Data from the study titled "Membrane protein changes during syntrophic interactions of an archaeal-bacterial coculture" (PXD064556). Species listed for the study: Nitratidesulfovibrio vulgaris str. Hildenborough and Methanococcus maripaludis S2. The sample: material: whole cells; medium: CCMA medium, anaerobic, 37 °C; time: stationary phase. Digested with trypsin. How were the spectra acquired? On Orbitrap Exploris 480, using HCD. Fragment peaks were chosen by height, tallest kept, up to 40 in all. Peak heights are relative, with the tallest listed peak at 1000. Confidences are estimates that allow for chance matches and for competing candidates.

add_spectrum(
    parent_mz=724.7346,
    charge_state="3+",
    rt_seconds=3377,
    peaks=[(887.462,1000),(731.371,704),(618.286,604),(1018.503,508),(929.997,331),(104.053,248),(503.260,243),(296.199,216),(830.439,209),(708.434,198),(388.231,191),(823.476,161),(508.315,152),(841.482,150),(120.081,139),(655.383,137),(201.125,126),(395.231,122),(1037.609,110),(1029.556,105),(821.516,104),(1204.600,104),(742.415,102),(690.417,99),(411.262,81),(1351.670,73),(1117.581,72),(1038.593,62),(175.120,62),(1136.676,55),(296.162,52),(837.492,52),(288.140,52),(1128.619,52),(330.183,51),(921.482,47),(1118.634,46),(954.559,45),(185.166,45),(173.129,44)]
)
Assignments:
- imm. M, 104.053
- imm. F, 120.081
- a2+, 173.129
- y1+, 175.120
- b2+, 201.125
- internal VMG, 288.140
- internal PPT, 296.162
- b3-H2O+, 296.199
- y3+, 388.231
- internal SIPP, 395.231
- b4+, 411.262
- y4+, 503.260
- b5+, 508.315
- y5+, 618.286
- internal PPTVLF, 655.383
- b7-H2O+, 690.417
- b7+, 708.434
- y6+, 731.371
- b8+, 821.516
- y7+, 830.439
- y8+, 887.462
- y17-NH3++, 921.482
- y17++, 929.997
- y9+, 1018.503
- b10-H2O+, 1037.609
- y10+, 1117.581
- b11-H2O+, 1136.676
- y11+, 1204.600
- y12+, 1351.670
Peptide: ISIPPTVLFSVMGVIDDVNR
Match probability: 99%
PTMs: none; Formula: C98H162N24O29S; Calculated mass: 2171.1660 Da; Intensity explained: 87%; Bond coverage: 16 of 19; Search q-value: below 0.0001; From protein: Phosphoribosylformylglycinamidine synthase subunit PurL (purL, Q726B8); Taxon: Nitratidesulfovibrio vulgaris; Observed mass: 2171.182 Da; Residues whose order the peaks leave open: I1-S2, T6-V7, V18-N19